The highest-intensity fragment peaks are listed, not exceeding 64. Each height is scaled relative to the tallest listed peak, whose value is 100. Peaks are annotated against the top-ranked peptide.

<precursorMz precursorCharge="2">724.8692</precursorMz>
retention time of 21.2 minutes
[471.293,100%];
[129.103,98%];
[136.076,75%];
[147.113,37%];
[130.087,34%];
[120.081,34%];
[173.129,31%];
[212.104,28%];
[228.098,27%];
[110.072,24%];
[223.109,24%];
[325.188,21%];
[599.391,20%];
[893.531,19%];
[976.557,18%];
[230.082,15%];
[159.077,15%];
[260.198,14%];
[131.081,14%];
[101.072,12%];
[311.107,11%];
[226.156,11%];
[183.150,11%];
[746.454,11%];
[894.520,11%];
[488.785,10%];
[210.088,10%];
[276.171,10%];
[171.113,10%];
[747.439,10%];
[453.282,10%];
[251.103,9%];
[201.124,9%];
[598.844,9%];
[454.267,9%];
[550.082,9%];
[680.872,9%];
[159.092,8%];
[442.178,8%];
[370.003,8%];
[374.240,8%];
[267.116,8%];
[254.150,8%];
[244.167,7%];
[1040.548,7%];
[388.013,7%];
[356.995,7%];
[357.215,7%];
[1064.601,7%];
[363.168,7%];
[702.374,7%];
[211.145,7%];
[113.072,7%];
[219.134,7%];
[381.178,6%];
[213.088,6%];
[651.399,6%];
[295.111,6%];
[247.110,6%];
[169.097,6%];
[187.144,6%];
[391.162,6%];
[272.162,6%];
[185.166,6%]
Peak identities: 471.293: y4 | 129.103: y1-H2O | 136.076: immonium Y | 147.113: y1 | 130.087: y1-NH3 | 120.081: immonium F | 212.104: int(PN) | 228.098: b3-H2O | 223.109: int(SY-CO) | 325.188: int(PNL) | 599.391: y5 | 893.531: y7 | 976.557: y8-CH4SO | 159.077: b2 | 260.198: y2 | 131.081: a2 | 311.107: int(YM[Oxidation]) | 226.156: int(KP) | 746.454: y6 | 276.171: int(FK) | 453.282: y4-H2O | 251.103: int(SY) | 454.267: y4-NH3 | 442.178: int(M[Oxidation]FF) | 374.240: y3 | 267.116: int(M[Oxidation]F-CO) | 1040.548: y8 | 357.215: y3-NH3 | 295.111: int(M[Oxidation]F) | 391.162: b4-H2O
Candidate peptides:
  ASSYM[Oxidation]FFKPNLK (confidence 99%)
Mods: oxidation on M5
Formula: C68H101N15O18S
Share of listed intensity explained: 69%
Backbone bonds with an ion: 9 of 11
Observed mass: 1447.724 Da

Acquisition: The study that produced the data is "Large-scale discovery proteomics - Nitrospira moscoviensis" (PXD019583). Sample source (organism): Nitrospira moscoviensis. Experimental condition: strain: M-1; genome: NZ_CP011801.1; material: cells; medium: NOB mineral salts medium with nitrite; setting: membrane bioreactor, steady state; extract: membrane protein fraction (DDM solubilised). Proteins were proteolysed with trypsin. Mass spectrometer used: Q Exactive.